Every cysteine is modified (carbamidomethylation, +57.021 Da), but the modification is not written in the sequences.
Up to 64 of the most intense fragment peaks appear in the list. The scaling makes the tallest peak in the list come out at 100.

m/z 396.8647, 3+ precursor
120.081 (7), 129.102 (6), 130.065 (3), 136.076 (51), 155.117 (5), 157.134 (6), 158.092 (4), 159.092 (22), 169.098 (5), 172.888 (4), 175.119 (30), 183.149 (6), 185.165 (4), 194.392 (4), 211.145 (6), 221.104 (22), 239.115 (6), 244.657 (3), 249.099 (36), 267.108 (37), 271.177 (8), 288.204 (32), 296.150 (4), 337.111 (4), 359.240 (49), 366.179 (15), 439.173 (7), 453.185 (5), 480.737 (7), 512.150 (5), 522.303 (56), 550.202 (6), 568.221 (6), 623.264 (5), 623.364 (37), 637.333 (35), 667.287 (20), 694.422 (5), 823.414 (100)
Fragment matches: y1 (175.119); y2 (288.204); y3 (359.240); y4 (522.303); y5 (637.333); y6 (823.414); y7 2+ (480.737); b3 (366.179); b5 (667.287); y1-NH3 (158.092); y2-NH3 (271.177); internal EH-CO (239.115); internal EH-H2O (249.099); internal EH (267.108); internal HWD (439.173); internal EHW (453.185); immonium Y (136.076); immonium W (159.092)
Match: VEHWDYAIR [secure]
Modified residues: none; Formula: C55H77N15O15; Mass error: -0.1 ppm; Bond coverage: 7 of 8; Protein match: Tubulin-specific chaperone D (LOC113500838, A0A7E5WAT0); Location: 567-575; Organism: Trichoplusia ni; Stretches of unproven order: V1-E2

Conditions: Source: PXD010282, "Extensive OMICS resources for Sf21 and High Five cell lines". Species in the dataset: Spodoptera frugiperda and Trichoplusia ni. Experimental condition: strain: High Five; material: cells; extract: tryptic peptides, high pH reversed-phase prefractionated; method: MaxQuant Andromeda peak list, HCD FTMS. Protein cleavage by trypsin. Where isotope peaks gave a fragment's charge, it was converted to its singly charged m/z.